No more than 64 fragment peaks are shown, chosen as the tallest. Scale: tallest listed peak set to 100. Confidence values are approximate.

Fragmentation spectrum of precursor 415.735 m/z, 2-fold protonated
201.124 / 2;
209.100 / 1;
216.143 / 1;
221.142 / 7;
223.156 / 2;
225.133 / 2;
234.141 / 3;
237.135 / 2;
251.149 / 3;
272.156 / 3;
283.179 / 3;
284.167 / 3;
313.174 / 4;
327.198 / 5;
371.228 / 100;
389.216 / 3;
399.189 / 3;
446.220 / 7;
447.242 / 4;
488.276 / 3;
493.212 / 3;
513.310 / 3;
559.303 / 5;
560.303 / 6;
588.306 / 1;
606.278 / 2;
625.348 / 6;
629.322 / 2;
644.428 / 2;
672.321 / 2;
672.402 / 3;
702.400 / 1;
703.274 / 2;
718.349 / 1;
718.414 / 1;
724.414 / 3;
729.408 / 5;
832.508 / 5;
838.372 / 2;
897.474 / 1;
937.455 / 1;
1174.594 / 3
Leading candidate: TGILPDSK (0.90)
Modified residues: none; Monoisotopic mass: 829.4545 Da; Intensity explained: 11%; Bonds covered: 4 of 7; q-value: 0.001; Neutral mass: 829.455 Da; Stretches of unproven order: G2-I3, P5-D6, S7-K8
Ion assignments:
mz,ion
234.141,y2
272.156,b3
446.220,y4
559.303,y5
729.408,y7

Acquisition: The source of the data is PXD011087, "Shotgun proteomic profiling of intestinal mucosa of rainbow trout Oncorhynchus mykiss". The analysed material came from Oncorhynchus mykiss. Conditions of this sample: material: posterior intestinal mucosa; treatment: mock exposure (sterile tryptic soya broth); time: 3 days post exposure; extract: FASP tryptic digest. Peptides were generated by digestion with trypsin. Tandem mass spectra were obtained on TripleTOF 5600.